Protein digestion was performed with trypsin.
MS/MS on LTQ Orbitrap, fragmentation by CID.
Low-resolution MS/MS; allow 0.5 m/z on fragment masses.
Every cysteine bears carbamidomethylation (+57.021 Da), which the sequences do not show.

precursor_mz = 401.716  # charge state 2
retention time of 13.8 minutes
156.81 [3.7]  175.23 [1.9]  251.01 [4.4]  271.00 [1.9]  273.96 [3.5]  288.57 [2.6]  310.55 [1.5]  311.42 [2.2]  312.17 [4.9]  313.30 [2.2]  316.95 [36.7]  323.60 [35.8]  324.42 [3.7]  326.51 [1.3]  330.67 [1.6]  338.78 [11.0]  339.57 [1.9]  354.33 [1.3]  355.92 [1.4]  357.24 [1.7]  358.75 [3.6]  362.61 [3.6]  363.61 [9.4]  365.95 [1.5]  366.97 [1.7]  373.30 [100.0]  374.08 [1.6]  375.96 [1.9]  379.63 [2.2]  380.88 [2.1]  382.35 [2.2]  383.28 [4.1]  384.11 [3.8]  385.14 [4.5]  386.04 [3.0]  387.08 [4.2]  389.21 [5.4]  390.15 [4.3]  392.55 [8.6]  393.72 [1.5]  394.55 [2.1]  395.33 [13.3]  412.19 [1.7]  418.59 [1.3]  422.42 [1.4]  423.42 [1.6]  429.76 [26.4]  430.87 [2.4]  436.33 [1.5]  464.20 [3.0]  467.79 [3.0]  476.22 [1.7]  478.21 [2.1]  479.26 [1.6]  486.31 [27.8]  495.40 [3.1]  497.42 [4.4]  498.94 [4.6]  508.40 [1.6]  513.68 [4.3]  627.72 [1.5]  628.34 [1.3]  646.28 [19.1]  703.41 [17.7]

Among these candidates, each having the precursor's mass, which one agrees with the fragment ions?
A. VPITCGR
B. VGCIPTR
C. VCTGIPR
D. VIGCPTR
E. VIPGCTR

Final answer: B, VGCIPTR.

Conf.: 99%
Peak labels: [(373.30, "y3"), (486.31, "y4"), (646.28, "y5"), (323.60, "y5(2+)"), (703.41, "y6"), (316.95, "b3"), (392.55, "precursor-18(2+)")]